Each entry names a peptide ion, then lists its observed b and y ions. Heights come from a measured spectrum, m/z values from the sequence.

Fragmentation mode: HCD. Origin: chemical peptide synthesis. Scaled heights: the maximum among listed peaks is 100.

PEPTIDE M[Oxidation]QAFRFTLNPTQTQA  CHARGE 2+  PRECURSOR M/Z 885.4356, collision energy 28
(218.1135, 12) (y2); (276.1013, 7) (b2); (319.1612, 21) (y3); (347.1384, 6) (b3); (447.2198, 8) (y4)
(449.7156, 1) (b7(2+)); (506.2577, 2) (b8(2+)); (548.2675, 1) (y5); (563.2791, 18) (b9(2+)); (611.8055, 4) (b10(2+))
(645.3203, 44) (y6); (650.3079, 4) (b5); (662.3293, 8) (b11(2+)); (726.3586, 5) (b12(2+)); (759.3632, 13) (y7)
(776.8824, 11) (b13(2+)); (797.3763, 4) (b6); (840.9117, 2) (b14(2+)); (898.4240, 6) (b7); (1011.5081, 29) (b8)
(1125.5510, 100) (b9); (1222.6038, 2) (b10); (1276.6644, 2) (y11); (1323.6514, 19) (b11); (1423.7328, 5) (y12)
(1451.7100, 19) (b12); (1494.7699, 2) (y13); (1552.7577, 8) (b13)

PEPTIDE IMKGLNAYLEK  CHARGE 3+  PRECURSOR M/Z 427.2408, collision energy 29
(147.1128, 54) (y1); (245.1318, 5) (b2); (276.1554, 42) (y2); (389.2395, 64) (y3); (430.2483, 10) (b4)
(518.2953, 55) (y9(2+)); (543.3323, 9) (b5); (552.3028, 48) (y4); (583.8156, 56) (y10(2+)); (623.3399, 36) (y5)
(728.4124, 10) (b7); (737.3828, 15) (y6); (850.4669, 9) (y7); (891.4757, 11) (b8); (907.4883, 100) (y8)
(1035.5834, 11) (y9)

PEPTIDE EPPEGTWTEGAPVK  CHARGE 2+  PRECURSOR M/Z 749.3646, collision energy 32
(147.1128, 29) (y1); (227.1026, 68) (b2); (246.1812, 6) (y2); (324.1554, 4) (b3); (343.2340, 100) (y3)
(414.2711, 13) (y4); (453.1980, 2) (b4); (471.2926, 39) (y5); (600.3351, 24) (y6); (636.3170, 38) (y12(2+))
(684.8433, 46) (y13(2+)); (701.3828, 47) (y7); (887.4622, 45) (y8); (898.3941, 1) (b8); (988.5098, 20) (y9)
(1045.5312, 56) (y10); (1174.5739, 20) (y11); (1271.6266, 73) (y12)

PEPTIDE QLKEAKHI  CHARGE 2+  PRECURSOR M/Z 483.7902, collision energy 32
(132.1019, 8) (y1); (242.1499, 16) (b2); (269.1608, 100) (y2); (363.2189, 6) (y6(2+)); (397.2558, 6) (y3)
(418.2429, 48) (b7(2+)); (468.2929, 15) (y4); (597.3355, 24) (y5); (698.4196, 7) (b6); (725.4304, 41) (y6)
(838.5145, 5) (y7)

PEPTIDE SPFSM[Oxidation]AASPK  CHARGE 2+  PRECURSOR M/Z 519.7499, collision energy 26
(147.1128, 4) (y1); (185.0921, 35) (b2); (244.1656, 28) (y2); (331.1976, 23) (y3); (332.1605, 16) (b3)
(402.2347, 5) (y4); (419.1925, 7) (b4); (427.7075, 27) (y8(2+)); (473.2718, 11) (y5); (476.2339, 100) (y9(2+))
(566.2279, 2) (b5); (620.3073, 18) (y6); (637.2650, 4) (b6); (707.3392, 64) (y7); (795.3342, 7) (b8)
(854.4077, 69) (y8); (951.4604, 2) (y9)

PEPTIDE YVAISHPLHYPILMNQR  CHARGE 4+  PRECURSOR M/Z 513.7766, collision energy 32
(175.1190, 10) (y1); (263.1390, 31) (b2); (274.6341, 3) (y4(2+)); (303.1775, 5) (y2); (331.1761, 3) (y5(2+))
(334.1761, 8) (b3); (340.1871, 2) (b9(3+)); (391.2062, 3) (y9(3+)); (394.5416, 2) (b10(3+)); (417.2205, 33) (y3)
(426.8925, 1) (b11(3+)); (436.2446, 48) (y7(2+)); (447.2602, 2) (b4); (461.2518, 2) (y11(3+)); (506.9381, 2) (y12(3+))
(509.7771, 37) (b9(2+)); (517.7762, 7) (y8(2+)); (535.9488, 3) (y13(3+)); (548.2609, 69) (y4); (573.6435, 3) (y14(3+))
(586.3057, 5) (y9(2+)); (591.3087, 19) (b10(2+)); (597.3225, 9) (y15(3+)); (630.3453, 2) (y16(3+)); (639.8351, 7) (b11(2+))
(642.8477, 2) (y10(2+)); (661.3450, 100) (y5); (671.3511, 3) (b6); (691.3741, 21) (y11(2+)); (696.3771, 6) (b12(2+))
(759.9036, 2) (y12(2+)); (774.4291, 22) (y6); (803.4196, 10) (y13(2+)); (859.9616, 2) (y14(2+)); (871.4818, 66) (y7)
(881.4880, 3) (b8); (895.4802, 2) (y15(2+)); (1018.5469, 9) (b9); (1034.5452, 8) (y8); (1171.6041, 2) (y9)
(1181.6102, 2) (b10); (1381.7408, 2) (y11)

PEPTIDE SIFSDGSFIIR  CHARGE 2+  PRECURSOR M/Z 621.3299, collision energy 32
(175.1190, 11) (y1); (201.1234, 49) (b2); (288.2030, 6) (y2); (348.1918, 7) (b3); (401.2871, 6) (y3)
(435.2238, 1) (b4); (521.2719, 4) (y9(2+)); (548.3555, 9) (y4); (607.2722, 1) (b6); (635.3875, 8) (y5)
(692.4090, 53) (y6); (807.4359, 48) (y7); (894.4680, 88) (y8); (1041.5364, 100) (y9)

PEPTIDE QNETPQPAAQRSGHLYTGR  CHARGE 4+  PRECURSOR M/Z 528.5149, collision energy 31
(243.1088, 2) (b2); (333.1881, 3) (y3); (372.1514, 1) (b3); (471.9164, 20) (y13(3+)); (473.1991, 4) (b4)
(496.2514, 8) (y4); (546.9535, 11) (y15(3+)); (570.2518, 1) (b5); (580.6360, 3) (y16(3+)); (587.8074, 2) (y10(2+))
(609.3355, 4) (y5); (623.3260, 11) (y11(2+)); (658.8445, 10) (y12(2+)); (707.3709, 100) (y13(2+)); (771.4002, 3) (y14(2+))
(819.9266, 5) (y15(2+))